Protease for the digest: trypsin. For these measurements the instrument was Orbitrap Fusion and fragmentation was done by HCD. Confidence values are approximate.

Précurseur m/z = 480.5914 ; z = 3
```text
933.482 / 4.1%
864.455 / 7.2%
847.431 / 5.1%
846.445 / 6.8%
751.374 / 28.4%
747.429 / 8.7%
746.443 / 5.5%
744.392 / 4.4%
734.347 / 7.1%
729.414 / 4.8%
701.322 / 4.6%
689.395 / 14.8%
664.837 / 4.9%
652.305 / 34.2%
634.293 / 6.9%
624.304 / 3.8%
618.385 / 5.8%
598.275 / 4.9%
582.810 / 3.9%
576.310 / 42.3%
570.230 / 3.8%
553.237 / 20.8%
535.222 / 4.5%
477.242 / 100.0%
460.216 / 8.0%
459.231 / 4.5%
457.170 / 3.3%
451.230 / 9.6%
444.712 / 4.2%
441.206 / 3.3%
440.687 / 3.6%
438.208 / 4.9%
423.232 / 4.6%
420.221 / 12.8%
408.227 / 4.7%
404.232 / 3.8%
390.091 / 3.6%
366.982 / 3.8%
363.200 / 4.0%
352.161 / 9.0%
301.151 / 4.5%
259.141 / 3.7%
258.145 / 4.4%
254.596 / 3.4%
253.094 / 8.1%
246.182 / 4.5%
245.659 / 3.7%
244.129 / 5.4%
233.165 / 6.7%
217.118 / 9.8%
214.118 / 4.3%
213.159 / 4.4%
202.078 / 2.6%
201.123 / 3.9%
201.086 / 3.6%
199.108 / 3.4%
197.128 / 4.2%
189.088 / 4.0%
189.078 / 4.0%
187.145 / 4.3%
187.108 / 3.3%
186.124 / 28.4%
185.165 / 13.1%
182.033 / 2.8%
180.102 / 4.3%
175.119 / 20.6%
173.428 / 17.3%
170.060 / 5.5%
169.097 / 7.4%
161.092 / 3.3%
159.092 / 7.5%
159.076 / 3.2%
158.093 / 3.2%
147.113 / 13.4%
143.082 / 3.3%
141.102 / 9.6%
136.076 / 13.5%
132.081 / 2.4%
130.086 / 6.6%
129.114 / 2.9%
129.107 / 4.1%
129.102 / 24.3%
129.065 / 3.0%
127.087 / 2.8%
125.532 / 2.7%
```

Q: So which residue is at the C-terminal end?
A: Arginine, symbol R.

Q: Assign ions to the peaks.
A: 175.119: y1 +R; 363.200: y3 +ST; 420.221: y4 +G; 477.242: y5 +G; 576.310: y6 +V; 689.395: y7 +L; 301.151: b3 +SNV; 438.208: b4 +H; 553.237: b5 +D; 652.305: b6 +V; 751.374: b7 +V; 864.455: b8 +L; 582.810: b12++; 158.093: y1-NH3; 259.141: y2-NH3; 459.231: y5-H2O; 460.216: y5-NH3; 535.222: b5-H2O; 634.293: b6-H2O; 734.347: b7-NH3; 846.445: b8-H2O; 847.431: b8-NH3; 161.092: internal ST-CO; 185.165: internal VL-CO; 186.124: internal NV-CO; 189.088: internal ST; 213.159: internal VL; 214.118: internal NV; 253.094: internal HD; 352.161: internal VHD; 451.230: internal VHDV; 129.114: Imm-R

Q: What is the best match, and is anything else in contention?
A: SNVHDVVLVGGSTR (confidence 0.99)